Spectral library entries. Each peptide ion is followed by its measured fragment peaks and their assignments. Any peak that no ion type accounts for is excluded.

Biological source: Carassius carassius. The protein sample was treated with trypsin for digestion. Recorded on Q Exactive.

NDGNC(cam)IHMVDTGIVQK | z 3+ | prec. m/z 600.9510
• 202.082;3091 [a2]
• 213.051;707 [b2-NH3]
• 230.076;2289 [b2]
• 257.160;1204 [y2-H2O]
• 258.145;3982 [y2-NH3]
• 275.171;3005 [y2]
• 371.227;537 [internal TGIV]
• 374.240;3907 [y3]
• 387.188;878 [internal DTGI]
• 481.258;671 [internal IHMV]
• 483.203;712 [internal HMVD]
• 544.343;1078 [y5]
• 555.289;541 [y10-H2O++]
• 645.394;5705 [y6]
• 760.424;5861 [y7]
• 859.483;5061 [y8]
• 990.532;4033 [y9]
• 1127.581;10000 [y10]
• 1571.762;7257 [y14]
How sure: confident

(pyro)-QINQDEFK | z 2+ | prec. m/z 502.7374
• 197.129;10000 [a2]
• 225.123;1288 [b2]
• 243.109;832 [internal NQ]
• 294.180;5122 [y2]
• 339.166;2920 [b3]
• 356.193;1183 [internal INQ]
• 405.213;3125 [y3-H2O]
• 423.223;1371 [y3]
• 538.248;6562 [y4]
• 565.223;990 [b5-NH3]
• 649.282;4631 [y5-NH3]
• 666.310;1069 [y5]
• 763.327;1231 [y6-NH3]
• 780.354;3726 [y6]
How sure: confident